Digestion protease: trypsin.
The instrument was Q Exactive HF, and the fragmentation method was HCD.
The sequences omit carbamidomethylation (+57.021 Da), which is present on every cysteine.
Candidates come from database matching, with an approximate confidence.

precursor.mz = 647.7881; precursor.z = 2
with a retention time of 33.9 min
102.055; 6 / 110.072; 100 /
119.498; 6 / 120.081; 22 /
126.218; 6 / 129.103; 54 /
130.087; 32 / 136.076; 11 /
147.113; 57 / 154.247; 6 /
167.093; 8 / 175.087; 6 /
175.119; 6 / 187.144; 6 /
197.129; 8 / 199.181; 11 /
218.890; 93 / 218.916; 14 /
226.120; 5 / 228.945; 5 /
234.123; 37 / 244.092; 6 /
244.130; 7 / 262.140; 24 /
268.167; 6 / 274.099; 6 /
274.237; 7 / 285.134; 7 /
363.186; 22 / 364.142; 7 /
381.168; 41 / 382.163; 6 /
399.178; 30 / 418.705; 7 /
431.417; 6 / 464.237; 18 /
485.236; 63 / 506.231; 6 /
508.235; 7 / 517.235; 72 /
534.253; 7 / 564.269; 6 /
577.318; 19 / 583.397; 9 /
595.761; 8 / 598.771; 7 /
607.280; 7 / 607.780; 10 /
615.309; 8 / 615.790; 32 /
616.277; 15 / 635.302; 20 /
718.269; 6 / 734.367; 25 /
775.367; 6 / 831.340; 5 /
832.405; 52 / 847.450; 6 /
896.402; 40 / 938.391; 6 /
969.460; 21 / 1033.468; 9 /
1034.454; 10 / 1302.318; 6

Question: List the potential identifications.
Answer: NFHGM[Oxidation]DLTTDK
Reliability: 0.99
Alternatives: none

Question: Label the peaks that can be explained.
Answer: y1 (147.113); y2 (262.140); y3 (363.186); y4 (464.237); y5 (577.318); y8 (896.402); y9 (1033.468); y9^2+ (517.235); b3 (399.178); b6 (718.269); b7 (831.340); y1-18 (129.103); y1-17 (130.087); y2-18 (244.130); y8-64 (832.405); y9-64 (969.460); y9-64^2+ (485.236); y9-18^2+ (508.235); b3-18 (381.168); a2 (234.123); prec-64^2+ (615.790); FH internal (285.134); immonium H (110.072); immonium F (120.081)